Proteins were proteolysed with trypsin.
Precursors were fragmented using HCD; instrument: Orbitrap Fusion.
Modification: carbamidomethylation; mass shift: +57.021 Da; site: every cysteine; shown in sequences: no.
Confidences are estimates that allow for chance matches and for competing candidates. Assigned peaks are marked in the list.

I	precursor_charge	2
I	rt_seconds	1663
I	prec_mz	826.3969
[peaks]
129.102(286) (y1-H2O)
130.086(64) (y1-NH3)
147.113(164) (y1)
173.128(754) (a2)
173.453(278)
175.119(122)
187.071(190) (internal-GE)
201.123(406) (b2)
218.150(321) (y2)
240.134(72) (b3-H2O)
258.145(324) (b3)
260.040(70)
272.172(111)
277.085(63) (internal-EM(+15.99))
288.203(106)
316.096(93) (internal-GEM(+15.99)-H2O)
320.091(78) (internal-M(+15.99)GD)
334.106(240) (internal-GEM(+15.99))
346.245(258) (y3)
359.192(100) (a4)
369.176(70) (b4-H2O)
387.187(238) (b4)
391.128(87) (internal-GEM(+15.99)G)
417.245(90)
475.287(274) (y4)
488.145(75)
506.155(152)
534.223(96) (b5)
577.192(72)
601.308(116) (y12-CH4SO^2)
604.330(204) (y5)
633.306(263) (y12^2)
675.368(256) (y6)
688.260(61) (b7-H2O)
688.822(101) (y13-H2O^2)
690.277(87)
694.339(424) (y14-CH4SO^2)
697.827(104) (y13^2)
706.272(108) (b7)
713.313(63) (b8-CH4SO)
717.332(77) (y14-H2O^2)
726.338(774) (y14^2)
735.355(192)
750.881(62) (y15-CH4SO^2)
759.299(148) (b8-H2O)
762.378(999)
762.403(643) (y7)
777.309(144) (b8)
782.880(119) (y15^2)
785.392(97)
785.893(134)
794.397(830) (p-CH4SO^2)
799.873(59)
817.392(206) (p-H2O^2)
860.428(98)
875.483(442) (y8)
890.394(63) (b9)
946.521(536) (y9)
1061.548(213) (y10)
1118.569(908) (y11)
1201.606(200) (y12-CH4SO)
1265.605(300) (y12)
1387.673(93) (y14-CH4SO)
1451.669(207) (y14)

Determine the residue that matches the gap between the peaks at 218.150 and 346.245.
That is a gap of 128.095, so it matches lysine (K) (residue mass 128.095).

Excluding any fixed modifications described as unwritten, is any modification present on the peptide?
Modified: yes (oxidation on M5).

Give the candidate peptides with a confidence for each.
SLGEM(+15.99)GDAISAEEKAK (near certain)

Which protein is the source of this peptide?
Chaperone protein DnaK (dnaK, A0AA86AMD5, Sulfurospirillum multivorans), residues 543 to 558.

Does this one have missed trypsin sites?
Yes: after K14 (1 in all).